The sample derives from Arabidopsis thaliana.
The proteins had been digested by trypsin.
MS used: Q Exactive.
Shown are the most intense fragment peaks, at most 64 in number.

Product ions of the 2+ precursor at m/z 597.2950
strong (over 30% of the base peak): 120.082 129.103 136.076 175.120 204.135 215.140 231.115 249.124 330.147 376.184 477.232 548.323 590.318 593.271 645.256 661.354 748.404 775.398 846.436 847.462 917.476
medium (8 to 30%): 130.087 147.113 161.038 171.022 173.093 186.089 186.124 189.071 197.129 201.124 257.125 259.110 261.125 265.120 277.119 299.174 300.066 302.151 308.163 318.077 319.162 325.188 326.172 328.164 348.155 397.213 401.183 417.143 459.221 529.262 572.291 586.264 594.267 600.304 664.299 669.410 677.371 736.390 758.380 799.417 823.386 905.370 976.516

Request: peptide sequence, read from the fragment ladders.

The 2+ precursor ion, m/z 597.2950, has neutral mass 1192.575 Da.

y fragments, read from the C-terminus, starting with one water and one proton (19.018):
y1 147.113: +128.095 = K
y2 204.135: +57.022 = G
y3 319.162: +115.027 = D
y4 376.184: +57.022 = G
y5 477.232: +101.048 = T
y6 590.318: +113.086 = L/I
y7 661.354: +71.036 = A
y8 775.398: +114.044 = N
y9 846.436: +71.038 = A
y10 917.476: +71.040 = A
From the end of the y ladder to the whole peptide (MH+): 276.11 = a gap (could be E + F, in either order)

b ladder, read from the N-terminal end, beginning with a proton (1.007):
b2 277.119: +276.112 = a gap (could be E + F, in either order)
b3 348.155: +71.036 = A

Sequence with mass gaps: <gap 276.112>AANALTGDGK. Any L could be I.

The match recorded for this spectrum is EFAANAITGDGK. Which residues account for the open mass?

Gap 276.112 -> EF (276.111)
The whole peptide comes to 1192.572 Da, against 1192.575 measured.

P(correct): 99%
Explained peaks:
imm. F 120.08
y1-H2O 129.10
y1-NH3 130.09
y1 147.11
AN internal 186.09
y2-H2O 186.12
IT-H2O internal 197.13
y2 204.14
IT internal 215.14
a2 249.12
AAN internal 257.13
b2-H2O 259.11
b2 277.12
NAI internal 299.17
y3 319.16
AANA internal 328.16
b3-H2O 330.15
b3 348.16
y4 376.18
b4-H2O 401.18
y5-H2O 459.22
y5 477.23
b6-H2O 586.26
y6 590.32
y7 661.35
y8 775.40
y9 846.44
y10 917.48